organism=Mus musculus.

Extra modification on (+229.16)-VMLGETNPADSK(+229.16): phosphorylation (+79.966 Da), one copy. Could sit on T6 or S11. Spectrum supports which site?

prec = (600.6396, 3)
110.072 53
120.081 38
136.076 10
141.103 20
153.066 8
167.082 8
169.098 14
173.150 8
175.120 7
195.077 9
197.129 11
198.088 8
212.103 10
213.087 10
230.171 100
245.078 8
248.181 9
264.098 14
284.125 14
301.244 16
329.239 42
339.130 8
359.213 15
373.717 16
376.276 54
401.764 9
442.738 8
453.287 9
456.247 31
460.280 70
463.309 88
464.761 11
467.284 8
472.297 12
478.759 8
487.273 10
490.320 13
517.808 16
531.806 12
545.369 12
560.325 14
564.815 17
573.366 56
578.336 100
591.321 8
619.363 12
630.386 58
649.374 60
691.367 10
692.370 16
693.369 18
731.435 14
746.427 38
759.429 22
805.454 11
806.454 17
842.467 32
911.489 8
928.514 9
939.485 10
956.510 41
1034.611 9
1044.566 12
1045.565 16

The location is T6: (+229.16)-VMLGET(+79.97)NPADSK(+229.16). y2 at 463.309, y3 at 578.336 and y4 at 649.374 will fit T6 but will not fit S11.

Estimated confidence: 99%
Peak identities: y3 at 578.34 | intact tag at 230.17 | y2 at 463.31 | b2 at 460.28 | y4 at 649.37 | b4 at 630.39 | b3 at 573.37 | y1 at 376.28 | b1 at 329.24 | b7-H3PO4 at 956.51 | y5 at 746.43 | b6-H3PO4 at 842.47 | b5 at 759.43 | int. PA-CO at 141.10 | y5++ at 373.72 | a1 at 301.24 | a5 at 731.44 | int. PA at 169.10 | y3-H2O at 560.33 | int. PAD at 284.13 | a3 at 545.37 | int. NP at 212.10